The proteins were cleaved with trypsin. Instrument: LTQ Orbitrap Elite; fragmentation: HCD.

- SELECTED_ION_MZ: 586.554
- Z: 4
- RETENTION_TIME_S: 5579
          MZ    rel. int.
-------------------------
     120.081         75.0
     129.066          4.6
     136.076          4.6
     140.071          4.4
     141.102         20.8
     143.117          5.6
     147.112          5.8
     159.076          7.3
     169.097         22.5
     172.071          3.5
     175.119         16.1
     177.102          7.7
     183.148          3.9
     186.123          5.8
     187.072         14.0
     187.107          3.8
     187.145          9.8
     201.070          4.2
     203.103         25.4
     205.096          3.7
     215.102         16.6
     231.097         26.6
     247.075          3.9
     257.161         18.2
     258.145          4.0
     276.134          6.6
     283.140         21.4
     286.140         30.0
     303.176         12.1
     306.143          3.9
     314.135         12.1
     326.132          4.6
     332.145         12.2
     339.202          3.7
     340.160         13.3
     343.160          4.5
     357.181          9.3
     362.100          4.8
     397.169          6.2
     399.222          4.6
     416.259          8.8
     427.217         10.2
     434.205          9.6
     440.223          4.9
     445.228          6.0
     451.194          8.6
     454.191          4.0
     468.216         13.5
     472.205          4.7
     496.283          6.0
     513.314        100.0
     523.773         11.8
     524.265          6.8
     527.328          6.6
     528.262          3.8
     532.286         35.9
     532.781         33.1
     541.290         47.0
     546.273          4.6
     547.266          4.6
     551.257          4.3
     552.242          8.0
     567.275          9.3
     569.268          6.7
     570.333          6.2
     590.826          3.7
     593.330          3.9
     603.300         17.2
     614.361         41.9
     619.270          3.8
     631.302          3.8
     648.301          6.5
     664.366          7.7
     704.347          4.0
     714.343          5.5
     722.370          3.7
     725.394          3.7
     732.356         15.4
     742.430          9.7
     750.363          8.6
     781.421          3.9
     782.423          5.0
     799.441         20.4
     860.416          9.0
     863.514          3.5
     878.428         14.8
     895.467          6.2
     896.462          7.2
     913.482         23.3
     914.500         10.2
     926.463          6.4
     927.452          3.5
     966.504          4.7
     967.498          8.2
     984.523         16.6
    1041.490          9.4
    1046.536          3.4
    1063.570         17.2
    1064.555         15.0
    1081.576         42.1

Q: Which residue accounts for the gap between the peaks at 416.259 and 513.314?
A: Taking the difference yields 97.055, in agreement with proline (P), residue mass 97.053.

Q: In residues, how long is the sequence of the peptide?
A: A total of 22 residues.

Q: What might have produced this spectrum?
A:
1. TETITGFQVDAVPANGQTPIQR | 99%

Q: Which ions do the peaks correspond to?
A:
  120.081 immonium F
  141.102 PA-CO internal
  159.076 TG internal
  169.097 PA internal
  172.071 NG internal
  175.119 y1
  177.102 GF-CO internal
  187.072 DA internal
  187.107 VD-CO internal
  203.103 a2
  205.096 GF internal
  215.102 VD internal
  231.097 b2
  257.161 y4++
  276.134 FQ internal
  283.140 PAN internal
  286.140 VDA internal
  303.176 y2
  306.143 TGF internal
  314.135 b3-H2O
  332.145 b3
  339.202 PIQ internal
  340.160 PANG internal
  343.160 QVD internal
  416.259 y3
  427.217 b4-H2O
  434.205 TGFQ internal
  445.228 b4
  468.216 PANGQ internal
  496.283 y4-NH3
  513.314 y4
  528.262 b5-H2O
  532.286 y10-H2O++
  532.781 y10-NH3++
  541.290 y10++
  546.273 b5
  569.268 PANGQT internal
  590.826 y11++
  603.300 b6
  614.361 y5
  722.370 a7
  725.394 y6-NH3
  732.356 b7-H2O
  742.430 y6
  750.363 b7
  781.421 y7-H2O
  782.423 y7-NH3
  799.441 y7
  860.416 b8-H2O
  878.428 b8
  895.467 y8-H2O
  896.462 y8-NH3
  913.482 y8
  966.504 y9-H2O
  967.498 y9-NH3
  984.523 y9
  1063.570 y10-H2O
  1064.555 y10-NH3
  1081.576 y10

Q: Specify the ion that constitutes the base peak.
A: m/z 513.314 is labelled y4, which refers to the last 4 residues (PIQR), charge 1+.

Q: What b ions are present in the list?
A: b2, b3, b4, b5, b6, b7 and b8.